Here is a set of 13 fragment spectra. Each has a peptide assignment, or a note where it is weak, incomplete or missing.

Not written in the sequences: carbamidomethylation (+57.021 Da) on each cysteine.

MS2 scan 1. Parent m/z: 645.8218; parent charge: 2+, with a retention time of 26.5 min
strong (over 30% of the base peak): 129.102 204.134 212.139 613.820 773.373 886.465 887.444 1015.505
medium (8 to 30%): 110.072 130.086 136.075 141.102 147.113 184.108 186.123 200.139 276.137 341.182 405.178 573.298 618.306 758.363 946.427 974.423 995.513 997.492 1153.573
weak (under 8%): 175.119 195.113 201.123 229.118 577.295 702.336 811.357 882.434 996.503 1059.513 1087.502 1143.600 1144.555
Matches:
1. M[Oxidation]KEIAEAYLGK, carrying a sodium ion in place of a proton (+21.982 Da) at an undetermined site, probability 90%
From protein: Heat shock cognate 71 kDa protein (HSPA8, P11142)
Fragment assignments: 147.113 is y1; 204.134 is y2; 702.336 is y6; 773.373 is y7; 886.465 is y8; 1015.505 is y9; 1143.600 is y10; 276.137 is b2; 405.178 is b3; 811.357 is b7; 974.423 is b8; 1087.502 is b9; 129.102 is y1-H2O; 130.086 is y1-NH3; 186.123 is y2-H2O; 997.492 is y9-H2O; 212.139 is b2-CH4SO; 341.182 is b3-CH4SO; 946.427 is a8; 1059.513 is a9; 613.820 is parent-CH4SO++; 136.075 is imm(Y)

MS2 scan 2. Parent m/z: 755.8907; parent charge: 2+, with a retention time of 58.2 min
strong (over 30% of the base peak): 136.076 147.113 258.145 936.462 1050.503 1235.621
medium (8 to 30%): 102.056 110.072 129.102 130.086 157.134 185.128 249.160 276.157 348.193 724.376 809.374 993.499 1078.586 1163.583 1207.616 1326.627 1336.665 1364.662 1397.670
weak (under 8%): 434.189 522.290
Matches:
1. LAYINPDLALEEK with a sodium ion in place of a proton (+21.982 Da); the site is not settled, probability 90%
From protein: Stress-induced-phosphoprotein 1 (STIP1, P31948)
Fragment assignments: 147.113 is y1; 276.157 is y2; 936.462 is y8; 1050.503 is y9; 1163.583 is y10; 1397.670 is y12; 185.128 is b2; 348.193 is b3; 809.374 is b7; 993.499 is b9; 1235.621 is b11; 1364.662 is b12; 129.102 is y1-H2O; 130.086 is y1-NH3; 258.145 is y2-H2O; 157.134 is a2; 1336.665 is a12; 102.056 is imm(E); 136.076 is imm(Y)

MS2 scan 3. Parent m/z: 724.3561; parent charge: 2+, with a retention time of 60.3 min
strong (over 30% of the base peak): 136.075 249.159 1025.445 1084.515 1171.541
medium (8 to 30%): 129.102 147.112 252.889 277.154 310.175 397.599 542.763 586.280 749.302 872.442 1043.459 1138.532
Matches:
1. YISPDQLADLYK and a sodium ion in place of a proton (+21.982 Da), position not fixed by the fragments, probability 90%
From protein: Alpha-enolase (ENO1, P06733)
Fragment assignments: 147.112 is y1; 310.175 is y2; 872.442 is y7; 1084.515 is y9; 542.763 is y9++; 1171.541 is y10; 586.280 is y10++; 277.154 is b2; 1025.445 is b9; 1138.532 is b10; 129.102 is y1-H2O; 249.159 is a2; 136.075 is imm(Y)

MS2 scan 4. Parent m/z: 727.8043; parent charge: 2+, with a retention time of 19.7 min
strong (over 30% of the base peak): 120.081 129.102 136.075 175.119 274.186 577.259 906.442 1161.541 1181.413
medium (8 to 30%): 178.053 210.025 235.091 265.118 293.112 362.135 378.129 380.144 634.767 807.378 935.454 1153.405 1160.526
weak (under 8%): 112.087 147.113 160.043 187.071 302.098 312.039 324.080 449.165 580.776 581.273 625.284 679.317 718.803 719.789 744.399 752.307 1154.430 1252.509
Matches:
1. GEDEEENNLEVR, carrying a sodium ion in place of a proton (+21.982 Da) at an undetermined site, probability 30%
Fragment assignments: 175.119 is y1; 274.186 is y2; 744.399 is y6; 577.259 is y9++; 634.767 is y10++; 187.071 is b2; 302.098 is b3; 1181.413 is b10; 718.803 is parent-H2O++; 112.087 is imm(R-NH3)

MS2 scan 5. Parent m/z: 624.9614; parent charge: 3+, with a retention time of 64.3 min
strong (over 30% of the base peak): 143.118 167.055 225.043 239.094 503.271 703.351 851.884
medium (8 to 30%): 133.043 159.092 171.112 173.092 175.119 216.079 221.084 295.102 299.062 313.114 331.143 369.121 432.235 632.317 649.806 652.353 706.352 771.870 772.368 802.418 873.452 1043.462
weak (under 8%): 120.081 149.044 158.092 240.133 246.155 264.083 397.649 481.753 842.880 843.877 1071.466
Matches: no confident match

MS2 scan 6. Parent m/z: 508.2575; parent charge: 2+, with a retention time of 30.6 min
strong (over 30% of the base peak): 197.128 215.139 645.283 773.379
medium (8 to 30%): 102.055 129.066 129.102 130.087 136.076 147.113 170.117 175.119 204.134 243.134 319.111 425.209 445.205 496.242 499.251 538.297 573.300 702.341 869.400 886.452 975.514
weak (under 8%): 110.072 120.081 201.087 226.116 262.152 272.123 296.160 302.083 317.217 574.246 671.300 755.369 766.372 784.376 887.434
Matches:
1. EIAEAYLGK and a sodium ion in place of a proton (+21.982 Da), position not fixed by the fragments, probability 90%
From protein: Heat shock cognate 71 kDa protein (HSPA8, P11142)
Fragment assignments: 147.113 is y1; 204.134 is y2; 317.217 is y3; 702.341 is y6; 773.379 is y7; 886.452 is y8; 243.134 is b2; 869.400 is b8; 129.102 is y1-H2O; 130.087 is y1-NH3; 755.369 is y7-H2O; 296.160 is b3-H2O; 102.055 is a1; 215.139 is a2; 499.251 is parent-H2O++; 136.076 is imm(Y)

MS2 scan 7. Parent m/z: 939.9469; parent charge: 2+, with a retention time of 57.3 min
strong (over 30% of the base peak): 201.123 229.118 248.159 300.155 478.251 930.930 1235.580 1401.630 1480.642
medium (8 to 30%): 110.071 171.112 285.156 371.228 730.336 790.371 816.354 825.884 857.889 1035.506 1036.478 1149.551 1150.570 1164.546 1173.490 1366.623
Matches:
1. VEAVNMAEGIIHDTETK, carrying a sodium ion in place of a proton (+21.982 Da) at an undetermined site, probability 90%
From protein: Stress-70 protein, mitochondrial (HSPA9, P38646)
Fragment assignments: 248.159 is y2; 478.251 is y4; 730.336 is y6; 1164.546 is y10; 1235.580 is y11; 1366.623 is y12; 1480.642 is y13; 790.371 is y14++; 825.884 is y15++; 229.118 is b2; 300.155 is b3; 1036.478 is b10; 1149.551 is b11; 1401.630 is b13; 857.889 is b16-H2O++; 201.123 is a2; 930.930 is parent-H2O++; 171.112 is AV internal; 285.156 is AVN internal; 110.071 is imm(H)

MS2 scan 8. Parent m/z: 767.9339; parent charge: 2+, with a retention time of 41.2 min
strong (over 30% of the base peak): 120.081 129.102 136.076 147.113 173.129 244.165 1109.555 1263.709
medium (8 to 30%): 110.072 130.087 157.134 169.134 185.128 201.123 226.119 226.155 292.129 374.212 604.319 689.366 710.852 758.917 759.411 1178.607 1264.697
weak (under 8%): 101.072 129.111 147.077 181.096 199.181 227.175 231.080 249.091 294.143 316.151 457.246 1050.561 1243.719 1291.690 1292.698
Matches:
1. AIIKPQYVDQIPK plus a sodium ion in place of a proton (+21.982 Da), site not determined, probability 90%
From protein: ATP-binding cassette sub-family E member 1 (ABCE1, P61221)
Fragment assignments: 147.113 is y1; 244.165 is y2; 1109.555 is y9; 185.128 is b2; 1050.561 is b9; 1178.607 is b10; 1291.690 is b11; 129.102 is y1-H2O; 130.087 is y1-NH3; 226.155 is y2-H2O; 157.134 is a2; 1263.709 is a11; 758.917 is parent-H2O++; 759.411 is parent-NH3++; 101.072 is imm(Q); 136.076 is imm(Y); 1292.698 is b11 13C

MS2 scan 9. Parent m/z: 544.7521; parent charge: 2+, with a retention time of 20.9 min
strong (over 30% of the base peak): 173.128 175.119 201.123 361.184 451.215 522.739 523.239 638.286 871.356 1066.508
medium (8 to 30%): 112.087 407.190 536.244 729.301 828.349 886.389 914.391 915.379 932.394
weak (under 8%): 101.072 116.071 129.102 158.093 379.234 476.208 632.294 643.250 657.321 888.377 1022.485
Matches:
1. TVIDYNGER with a sodium ion in place of a proton (+21.982 Da) (unlocalised), probability 90%
From protein: Protein disulfide-isomerase (P4HB, P07237)
Fragment assignments: 175.119 is y1; 361.184 is y3; 638.286 is y5; 888.377 is y7; 201.123 is b2; 451.215 is b4; 914.391 is b8; 158.093 is y1-NH3; 871.356 is y7-NH3; 173.128 is a2; 886.389 is a8; 536.244 is parent-NH3++; 112.087 is imm(R-NH3)

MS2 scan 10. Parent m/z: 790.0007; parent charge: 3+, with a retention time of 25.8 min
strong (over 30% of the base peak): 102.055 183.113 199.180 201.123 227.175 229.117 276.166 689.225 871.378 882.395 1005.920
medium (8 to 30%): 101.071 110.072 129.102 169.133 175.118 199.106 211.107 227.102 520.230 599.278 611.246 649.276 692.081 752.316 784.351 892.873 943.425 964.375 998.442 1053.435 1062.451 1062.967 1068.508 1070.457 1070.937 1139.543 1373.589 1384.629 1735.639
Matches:
1. EVEPEPTEDKDLEADEEDTR + a sodium ion in place of a proton (+21.982 Da) (site open), probability 40%
Fragment assignments: 175.118 is y1; 276.166 is y2; 520.230 is y4; 649.276 is y5; 964.375 is y8; 892.873 is y15++; 1005.920 is y17++; 229.117 is b2; 211.107 is b2-H2O; 102.055 is a1; 201.123 is a2; 199.106 is PT internal; 227.102 is EP internal

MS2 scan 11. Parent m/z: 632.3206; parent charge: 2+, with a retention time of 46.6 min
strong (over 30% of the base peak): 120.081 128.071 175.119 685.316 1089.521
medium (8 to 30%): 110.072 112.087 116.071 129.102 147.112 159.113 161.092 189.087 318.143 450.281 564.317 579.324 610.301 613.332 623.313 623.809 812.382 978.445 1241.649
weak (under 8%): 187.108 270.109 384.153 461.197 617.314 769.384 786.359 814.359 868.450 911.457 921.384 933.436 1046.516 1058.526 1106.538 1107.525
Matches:
1. STFVLDEFKR plus a sodium ion in place of a proton (+21.982 Da), site not determined, probability 35%
Fragment assignments: 175.119 is y1; 450.281 is y3; 579.324 is y4; 189.087 is b2; 685.316 is b6; 814.359 is b7; 1089.521 is b9; 911.457 is y7-NH3; 1058.526 is y8-NH3; 318.143 is b3-H2O; 161.092 is a2; 786.359 is a7; 623.313 is parent-H2O++; 623.809 is parent-NH3++; 112.087 is imm(R-NH3); 120.081 is imm(F)

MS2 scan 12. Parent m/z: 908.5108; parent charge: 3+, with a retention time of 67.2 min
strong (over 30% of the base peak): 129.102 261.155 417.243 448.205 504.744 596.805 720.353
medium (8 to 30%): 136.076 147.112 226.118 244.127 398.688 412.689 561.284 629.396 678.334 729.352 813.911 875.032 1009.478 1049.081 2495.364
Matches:
1. N[Deamidated]GQTREHALLAYTLGVKQLIVGVNK, probability 70%
2. NGQ[Deamidated]TREHALLAYTLGVKQLIVGVNK, probability 10%
Fragment assignments, assuming the first: 147.112 is y1; 261.155 is y2; 417.243 is y4; 629.396 is y6; 412.689 is b7++; 448.205 is b8++; 504.744 is b9++; 561.284 is b10++; 596.805 is b11++; 678.334 is b12++; 813.911 is b15++; 129.102 is y1-H2O; 244.127 is y2-NH3; 720.353 is b13-NH3++; 136.076 is imm(Y)

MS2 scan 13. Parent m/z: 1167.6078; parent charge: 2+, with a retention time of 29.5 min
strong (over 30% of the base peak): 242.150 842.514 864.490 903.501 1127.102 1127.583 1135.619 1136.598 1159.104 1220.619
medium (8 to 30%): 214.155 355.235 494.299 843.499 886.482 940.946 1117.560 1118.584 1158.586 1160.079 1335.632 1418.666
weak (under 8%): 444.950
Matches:
1. QLIVGVNKM[Oxidation]DSTEPPYSQK[Dimethyl]R, probability 35%
Fragment assignments: 903.501 is y7; 1220.619 is y10; 1335.632 is y11; 940.946 is y16++; 242.150 is b2; 355.235 is b3; 886.482 is y7-NH3; 494.299 is b5-NH3; 214.155 is a2; 1158.586 is parent-H2O++; 1159.104 is parent-NH3++

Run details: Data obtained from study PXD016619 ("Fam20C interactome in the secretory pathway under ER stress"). Species sampled: Homo sapiens. The study asks how the secretory pathway kinase Fam20C acts during ER stress. HepG2 cells expressing FLAG-tagged Fam20C were treated with DMSO or thapsigargin, and Fam20C-interacting proteins were immunoprecipitated and identified by LC-MS/MS. PDI immunoprecipitates were also analysed to map phosphorylation sites. Sample details: strain: HepG2; material: cells; genotype: FLAG-tagged Fam20C overexpression; extract: anti-FLAG immunoprecipitation, in-gel digest. Digested with trypsin. Precursors were fragmented using HCD; instrument: Q Exactive.